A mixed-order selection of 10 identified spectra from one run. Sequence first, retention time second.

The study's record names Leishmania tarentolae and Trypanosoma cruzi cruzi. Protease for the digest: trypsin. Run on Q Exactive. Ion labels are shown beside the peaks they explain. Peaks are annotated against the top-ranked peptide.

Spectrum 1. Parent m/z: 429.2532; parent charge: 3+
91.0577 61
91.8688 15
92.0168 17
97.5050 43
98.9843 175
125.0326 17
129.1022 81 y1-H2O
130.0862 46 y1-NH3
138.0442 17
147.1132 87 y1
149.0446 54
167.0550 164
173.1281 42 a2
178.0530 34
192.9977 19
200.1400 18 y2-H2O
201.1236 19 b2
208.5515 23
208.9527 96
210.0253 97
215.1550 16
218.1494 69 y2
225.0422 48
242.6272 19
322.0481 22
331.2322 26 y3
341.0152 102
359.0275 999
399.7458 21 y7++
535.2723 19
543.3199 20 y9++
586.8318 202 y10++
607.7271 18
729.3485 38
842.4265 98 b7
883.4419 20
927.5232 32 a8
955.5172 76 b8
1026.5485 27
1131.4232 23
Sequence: LSMRPWALLAK
Conf.: confident, 99%
Runners-up: none
Eluted at 116.6 min

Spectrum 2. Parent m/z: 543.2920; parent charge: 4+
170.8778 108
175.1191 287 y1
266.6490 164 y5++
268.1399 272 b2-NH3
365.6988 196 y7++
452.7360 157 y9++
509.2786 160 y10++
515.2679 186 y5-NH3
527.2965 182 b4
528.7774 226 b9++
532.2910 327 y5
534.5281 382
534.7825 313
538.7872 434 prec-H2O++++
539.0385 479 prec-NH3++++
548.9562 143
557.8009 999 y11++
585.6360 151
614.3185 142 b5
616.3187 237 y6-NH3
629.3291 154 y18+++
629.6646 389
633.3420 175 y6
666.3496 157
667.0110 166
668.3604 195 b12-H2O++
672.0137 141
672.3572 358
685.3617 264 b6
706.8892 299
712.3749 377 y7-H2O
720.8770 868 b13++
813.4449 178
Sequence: QRLESAQSRPISSPTGSGRR
Conf.: confident, 99%
Runners-up: none
Eluted at 42.6 min

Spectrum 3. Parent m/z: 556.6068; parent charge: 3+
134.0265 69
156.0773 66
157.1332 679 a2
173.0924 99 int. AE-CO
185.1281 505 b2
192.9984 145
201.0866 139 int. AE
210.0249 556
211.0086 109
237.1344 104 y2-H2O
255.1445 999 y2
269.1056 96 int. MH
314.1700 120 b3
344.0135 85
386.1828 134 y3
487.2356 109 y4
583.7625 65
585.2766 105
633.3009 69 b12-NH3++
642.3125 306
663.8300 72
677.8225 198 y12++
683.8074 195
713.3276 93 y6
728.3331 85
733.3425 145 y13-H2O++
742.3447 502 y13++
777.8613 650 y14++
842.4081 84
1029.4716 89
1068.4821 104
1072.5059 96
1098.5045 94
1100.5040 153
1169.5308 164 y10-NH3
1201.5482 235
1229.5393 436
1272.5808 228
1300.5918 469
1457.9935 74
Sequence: IAEAPRTESPETMHV
Conf.: confident, 99%
Runners-up: none
Eluted at 70.0 min

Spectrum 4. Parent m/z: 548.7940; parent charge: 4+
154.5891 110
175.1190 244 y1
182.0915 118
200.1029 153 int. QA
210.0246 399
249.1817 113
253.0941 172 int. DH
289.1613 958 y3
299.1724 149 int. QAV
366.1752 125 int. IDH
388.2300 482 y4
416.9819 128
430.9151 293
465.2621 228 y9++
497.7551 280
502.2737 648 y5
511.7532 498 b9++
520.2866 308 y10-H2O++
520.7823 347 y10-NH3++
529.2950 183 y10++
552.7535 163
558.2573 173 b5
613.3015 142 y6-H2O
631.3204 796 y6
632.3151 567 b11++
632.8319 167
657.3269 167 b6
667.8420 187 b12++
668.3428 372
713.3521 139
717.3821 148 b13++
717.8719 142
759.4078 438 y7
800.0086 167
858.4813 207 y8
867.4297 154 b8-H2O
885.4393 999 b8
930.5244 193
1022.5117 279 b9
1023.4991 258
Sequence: TADNRVIDHIQAVKENVGGR
Conf.: confident, 99%
Runners-up: none
Eluted at 80.0 min

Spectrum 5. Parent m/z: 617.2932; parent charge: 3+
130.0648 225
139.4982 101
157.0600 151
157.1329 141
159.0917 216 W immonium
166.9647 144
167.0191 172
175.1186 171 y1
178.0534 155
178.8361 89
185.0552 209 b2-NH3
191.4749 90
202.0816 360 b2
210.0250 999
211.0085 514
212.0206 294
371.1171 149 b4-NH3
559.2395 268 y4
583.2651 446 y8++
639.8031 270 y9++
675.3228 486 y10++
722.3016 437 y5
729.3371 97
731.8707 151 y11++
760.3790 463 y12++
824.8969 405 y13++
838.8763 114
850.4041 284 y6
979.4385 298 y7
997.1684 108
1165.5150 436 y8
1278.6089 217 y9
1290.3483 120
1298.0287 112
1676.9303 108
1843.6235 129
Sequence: SNEGLALWEKYC[Carbamidomethyl]HSR
Conf.: confident, 99%
Runners-up: none
Eluted at 103.7 min

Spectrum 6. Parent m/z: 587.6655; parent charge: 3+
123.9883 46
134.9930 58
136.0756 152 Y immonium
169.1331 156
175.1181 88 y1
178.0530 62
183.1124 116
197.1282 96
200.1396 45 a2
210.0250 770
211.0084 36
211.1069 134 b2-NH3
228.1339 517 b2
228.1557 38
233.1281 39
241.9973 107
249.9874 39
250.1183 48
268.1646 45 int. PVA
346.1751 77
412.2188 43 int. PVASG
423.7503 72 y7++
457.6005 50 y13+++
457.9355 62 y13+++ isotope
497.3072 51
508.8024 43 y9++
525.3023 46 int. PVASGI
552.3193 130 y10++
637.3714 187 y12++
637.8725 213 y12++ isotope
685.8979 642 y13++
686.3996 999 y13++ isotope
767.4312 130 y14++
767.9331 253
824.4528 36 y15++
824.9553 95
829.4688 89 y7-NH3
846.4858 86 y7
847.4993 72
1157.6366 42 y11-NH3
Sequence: LNYPVASGIPAFISRR
Conf.: confident, 99%
Runners-up: none
Eluted at 120.3 min

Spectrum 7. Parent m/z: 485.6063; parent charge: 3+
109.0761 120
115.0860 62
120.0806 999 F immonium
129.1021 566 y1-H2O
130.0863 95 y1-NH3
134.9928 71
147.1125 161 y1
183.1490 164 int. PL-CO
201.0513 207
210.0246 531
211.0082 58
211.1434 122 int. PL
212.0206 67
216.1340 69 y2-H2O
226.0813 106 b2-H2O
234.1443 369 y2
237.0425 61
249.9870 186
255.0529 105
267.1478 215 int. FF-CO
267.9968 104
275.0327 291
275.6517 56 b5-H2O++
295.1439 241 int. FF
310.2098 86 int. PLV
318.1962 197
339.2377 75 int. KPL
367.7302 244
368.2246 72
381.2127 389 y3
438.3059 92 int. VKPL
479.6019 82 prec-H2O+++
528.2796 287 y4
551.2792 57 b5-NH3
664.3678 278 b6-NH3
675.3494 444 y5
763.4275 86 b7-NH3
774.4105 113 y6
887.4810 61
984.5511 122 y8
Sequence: QDVKPLVFFFSK
Conf.: confident, 99%
Runners-up: none
Eluted at 130.2 min

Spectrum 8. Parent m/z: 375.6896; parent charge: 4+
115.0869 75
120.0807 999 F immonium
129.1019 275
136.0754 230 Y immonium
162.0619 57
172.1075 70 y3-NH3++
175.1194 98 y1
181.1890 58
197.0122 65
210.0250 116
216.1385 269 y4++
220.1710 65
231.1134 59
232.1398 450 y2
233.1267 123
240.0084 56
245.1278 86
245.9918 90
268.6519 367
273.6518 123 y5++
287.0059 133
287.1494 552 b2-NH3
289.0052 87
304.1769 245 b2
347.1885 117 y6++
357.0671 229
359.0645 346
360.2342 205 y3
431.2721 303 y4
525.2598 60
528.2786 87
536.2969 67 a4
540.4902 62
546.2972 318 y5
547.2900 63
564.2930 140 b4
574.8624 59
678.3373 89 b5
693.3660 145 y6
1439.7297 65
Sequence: FRPYNEFDAKGR
Conf.: confident, 99%
Runners-up: none
Eluted at 64.6 min

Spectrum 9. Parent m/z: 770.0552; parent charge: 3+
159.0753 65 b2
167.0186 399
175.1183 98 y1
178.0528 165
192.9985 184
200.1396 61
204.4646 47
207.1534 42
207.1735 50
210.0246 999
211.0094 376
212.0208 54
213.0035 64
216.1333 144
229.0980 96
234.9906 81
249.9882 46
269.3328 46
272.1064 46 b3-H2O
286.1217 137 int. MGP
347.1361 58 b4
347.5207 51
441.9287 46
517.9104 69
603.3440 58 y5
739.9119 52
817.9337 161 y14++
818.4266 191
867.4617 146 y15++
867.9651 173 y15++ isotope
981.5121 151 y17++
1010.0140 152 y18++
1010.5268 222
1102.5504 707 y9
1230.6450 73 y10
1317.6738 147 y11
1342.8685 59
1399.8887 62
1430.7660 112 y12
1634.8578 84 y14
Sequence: ASMGPMVGFLSKPESWSELVR
Conf.: confident, 99%
Runners-up: none
Eluted at 135.0 min

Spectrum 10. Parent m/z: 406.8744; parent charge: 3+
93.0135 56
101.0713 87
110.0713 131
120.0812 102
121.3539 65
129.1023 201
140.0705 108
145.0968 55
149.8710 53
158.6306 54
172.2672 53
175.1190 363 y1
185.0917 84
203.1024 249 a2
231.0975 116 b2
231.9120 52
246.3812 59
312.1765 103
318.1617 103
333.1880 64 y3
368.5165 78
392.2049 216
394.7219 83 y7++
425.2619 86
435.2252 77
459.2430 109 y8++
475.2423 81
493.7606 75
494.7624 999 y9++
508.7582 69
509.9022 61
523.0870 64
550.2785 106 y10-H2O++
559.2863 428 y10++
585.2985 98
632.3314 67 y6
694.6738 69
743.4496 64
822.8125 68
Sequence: TEAERLDATGR
Conf.: confident, 99%
Runners-up: none
Eluted at 35.1 min